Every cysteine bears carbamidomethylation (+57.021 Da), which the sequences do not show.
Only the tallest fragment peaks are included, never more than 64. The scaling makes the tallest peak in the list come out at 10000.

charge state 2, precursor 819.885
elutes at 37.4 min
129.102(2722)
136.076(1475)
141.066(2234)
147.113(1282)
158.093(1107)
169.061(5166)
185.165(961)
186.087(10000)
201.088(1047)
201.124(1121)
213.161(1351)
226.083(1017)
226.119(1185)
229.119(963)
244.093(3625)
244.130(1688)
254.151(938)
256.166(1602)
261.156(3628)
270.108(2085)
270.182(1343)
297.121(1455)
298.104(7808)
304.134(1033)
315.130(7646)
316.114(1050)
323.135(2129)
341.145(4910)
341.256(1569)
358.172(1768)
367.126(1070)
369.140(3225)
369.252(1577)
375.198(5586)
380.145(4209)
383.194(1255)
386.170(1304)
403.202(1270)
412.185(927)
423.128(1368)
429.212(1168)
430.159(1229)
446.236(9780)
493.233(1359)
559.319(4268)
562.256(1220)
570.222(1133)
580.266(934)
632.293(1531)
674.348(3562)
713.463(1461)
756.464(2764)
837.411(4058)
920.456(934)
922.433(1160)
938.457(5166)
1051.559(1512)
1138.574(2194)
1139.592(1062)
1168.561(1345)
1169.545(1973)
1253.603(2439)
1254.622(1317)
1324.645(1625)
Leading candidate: ANEADSLTYDIANNK (confidence 99%)
Chemical formula: C68H107N19O28; Monoisotopic mass: 1637.7533 Da; Cleavages seen: 12 of 14; Source protein: Striatin (STRN, O43815); Species: Homo sapiens; Observed mass: 1637.755 Da; Order not shown by the fragments: A1-N2, S6-L7
Ion assignments: y1-H2O (129.102), Y immonium (136.076), y1 (147.113), a2 (158.093), b2-NH3 (169.061), b2 (186.087), internal-EA (201.088), internal-SL (201.124), internal-NE-H2O (226.083), internal-DI (229.119), internal-NE (244.093), y2-NH3 (244.130), y2 (261.156), b3-H2O (297.121), b3-NH3 (298.104), b3 (315.130), internal-EAD (316.114), y3-NH3 (358.172), b4-NH3 (369.140), y3 (375.198), internal-TYD (380.145), b4 (386.170), y4-NH3 (429.212), internal-NEAD (430.159), y4 (446.236), internal-LTYD (493.233), y5 (559.319), b6-H2O (570.222), y6 (674.348), y7 (837.411), y8-H2O (920.456), y8 (938.457), y10 (1138.574), y11 (1253.603), y12 (1324.645)

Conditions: Biological source: Homo sapiens. Experimental condition: clinical group: histologically normal; time: adult; material: monocytes; extract: basic reversed-phase peptide fractionation; method: basic reversed-phase fractionation, LTQ Orbitrap Elite; fraction: 26. Ion dissociation was performed by HCD.